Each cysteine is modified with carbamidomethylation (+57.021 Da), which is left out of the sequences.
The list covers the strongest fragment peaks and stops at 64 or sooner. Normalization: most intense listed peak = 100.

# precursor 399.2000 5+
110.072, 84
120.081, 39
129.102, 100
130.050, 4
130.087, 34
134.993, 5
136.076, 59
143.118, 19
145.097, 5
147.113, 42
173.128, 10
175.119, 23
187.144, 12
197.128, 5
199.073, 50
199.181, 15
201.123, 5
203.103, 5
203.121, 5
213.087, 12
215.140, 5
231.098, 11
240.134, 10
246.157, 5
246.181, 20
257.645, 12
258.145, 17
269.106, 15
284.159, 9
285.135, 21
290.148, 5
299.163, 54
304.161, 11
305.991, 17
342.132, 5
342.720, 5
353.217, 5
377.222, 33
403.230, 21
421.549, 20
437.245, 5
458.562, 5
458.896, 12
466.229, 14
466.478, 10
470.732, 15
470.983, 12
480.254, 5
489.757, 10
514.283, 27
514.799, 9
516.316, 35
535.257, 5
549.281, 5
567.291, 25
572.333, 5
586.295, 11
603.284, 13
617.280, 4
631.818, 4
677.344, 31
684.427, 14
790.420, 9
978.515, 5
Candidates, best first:
1. LKEETEFHSTLYHMVK (0.90)
Formula: C90H138N22O27S | Theoretical neutral mass: 1990.9822 Da | Precursor error: -9.3 ppm | Share of listed intensity explained: 48% | Bond coverage: 8 of 15 | Precursor neutral mass: 1990.964 Da | Order not shown by the fragments: L1-E6, F7-H8, S9-T10
Interpreted peaks: 129.10 y1-H2O+; 110.07 imm H; 136.08 imm Y; 147.11 y1+; 120.08 imm F; 130.09 y1-NH3+; 377.22 y3+; 677.34 y5+; 514.28 y4+; 246.18 y2+; 421.55 y10+++; 257.65 y4++; 489.76 y8++; 790.42 y6+; 353.22 b3-H2O+; 549.28 y9-H2O++; 978.52 y8+; 631.82 y10++

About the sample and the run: The sample analysed here came from Homo sapiens. Fragmentation by HCD.